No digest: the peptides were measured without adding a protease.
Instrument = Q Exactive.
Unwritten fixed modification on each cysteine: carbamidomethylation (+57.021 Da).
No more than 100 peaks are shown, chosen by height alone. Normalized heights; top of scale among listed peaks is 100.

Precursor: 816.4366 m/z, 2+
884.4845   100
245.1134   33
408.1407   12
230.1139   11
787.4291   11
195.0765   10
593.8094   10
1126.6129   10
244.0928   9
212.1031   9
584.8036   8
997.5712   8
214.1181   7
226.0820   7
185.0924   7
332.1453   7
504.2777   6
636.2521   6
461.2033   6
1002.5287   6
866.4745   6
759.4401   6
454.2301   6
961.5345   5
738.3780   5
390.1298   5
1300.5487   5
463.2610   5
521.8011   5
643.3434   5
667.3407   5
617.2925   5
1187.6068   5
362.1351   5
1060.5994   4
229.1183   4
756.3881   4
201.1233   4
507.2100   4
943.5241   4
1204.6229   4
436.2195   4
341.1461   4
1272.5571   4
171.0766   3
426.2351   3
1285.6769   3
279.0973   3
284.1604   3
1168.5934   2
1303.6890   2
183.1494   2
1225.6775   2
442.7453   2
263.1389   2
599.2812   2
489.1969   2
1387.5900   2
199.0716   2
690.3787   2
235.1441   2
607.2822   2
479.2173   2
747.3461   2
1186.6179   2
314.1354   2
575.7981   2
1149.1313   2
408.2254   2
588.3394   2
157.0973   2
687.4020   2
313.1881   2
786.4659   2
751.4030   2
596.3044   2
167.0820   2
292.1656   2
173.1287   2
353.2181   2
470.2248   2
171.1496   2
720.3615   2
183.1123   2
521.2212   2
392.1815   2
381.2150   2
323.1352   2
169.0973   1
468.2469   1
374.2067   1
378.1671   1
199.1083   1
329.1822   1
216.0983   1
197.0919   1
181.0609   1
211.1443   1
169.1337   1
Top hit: ENPIYKSAVTTVVNP (high, 99%)
Chemical formula: C73H118N18O24 | Precursor mass error: +1.2 ppm | Explained intensity: 21% | Backbone bonds with an ion: 8 of 14 | From protein: Integrin beta-1 (Itgb1, P09055) | Residues: 779-793 | Precursor neutral mass: 1630.859 Da
Ion assignments:
* 230.1139 = y2
* 329.1822 = y3
* 244.0928 = b2
* 341.1461 = b3
* 454.2301 = b4
* 617.2925 = b5
* 1002.5287 = b9
* 1204.6229 = b11
* 1303.6890 = b12
* 212.1031 = y2-18
* 997.5712 = y10-18
* 226.0820 = b2-18
* 323.1352 = b3-18
* 436.2195 = b4-18
* 599.2812 = b5-18
* 1186.6179 = b11-18
* 593.8094 = b11-18^2
* 1285.6769 = b12-18
* 643.3434 = b12-18^2
* 216.0983 = a2
* 426.2351 = a4